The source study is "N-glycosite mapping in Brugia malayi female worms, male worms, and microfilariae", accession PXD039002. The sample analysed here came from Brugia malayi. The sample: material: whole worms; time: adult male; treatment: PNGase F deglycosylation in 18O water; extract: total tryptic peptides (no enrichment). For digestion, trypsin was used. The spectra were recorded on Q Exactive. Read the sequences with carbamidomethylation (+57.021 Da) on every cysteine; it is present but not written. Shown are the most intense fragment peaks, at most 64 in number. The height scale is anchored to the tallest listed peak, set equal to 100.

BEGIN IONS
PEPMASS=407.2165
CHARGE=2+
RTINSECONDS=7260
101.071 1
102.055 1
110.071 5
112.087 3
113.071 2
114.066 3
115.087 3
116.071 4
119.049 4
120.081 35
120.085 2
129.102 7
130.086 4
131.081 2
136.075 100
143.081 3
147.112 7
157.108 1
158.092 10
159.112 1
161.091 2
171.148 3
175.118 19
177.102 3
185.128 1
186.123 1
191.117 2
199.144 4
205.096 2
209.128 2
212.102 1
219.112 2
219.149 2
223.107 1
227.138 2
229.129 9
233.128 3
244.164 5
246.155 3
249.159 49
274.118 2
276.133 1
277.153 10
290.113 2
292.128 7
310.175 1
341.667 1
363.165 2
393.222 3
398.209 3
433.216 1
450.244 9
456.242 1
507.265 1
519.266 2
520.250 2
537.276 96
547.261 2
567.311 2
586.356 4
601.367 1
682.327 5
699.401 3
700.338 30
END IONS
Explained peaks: {"136.075": "Imm-Y", "537.276": "y5", "249.159": "a2", "120.081": "Imm-F", "700.338": "y6", "175.118": "y1", "158.092": "y1-NH3", "277.153": "b2", "450.244": "y4", "229.129": "y2-NH3", "292.128": "SGF internal", "682.327": "y6-H2O", "177.102": "GF-CO internal", "398.209": "precursor-H2O²⁺", "246.155": "y2", "393.222": "y3", "112.087": "Imm-R-NH3", "363.165": "SGFA internal", "205.096": "GF internal", "219.112": "FA internal", "520.250": "y5-NH3", "191.117": "FA-CO internal", "519.266": "y5-H2O", "274.118": "SGF-H2O internal", "157.108": "y1-H2O", "276.133": "GFA internal", "341.667": "y6-H2O²⁺", "433.216": "y4-NH3"}
Best match: LYSGFAR (high, 99%)
Matched intensity: 81% | From protein: Bm5950, isoform a (Bm5950, A0A0J9XPZ5) | Position in protein: 1006-1012 | Taxon: Brugia malayi | Order not shown by the fragments: none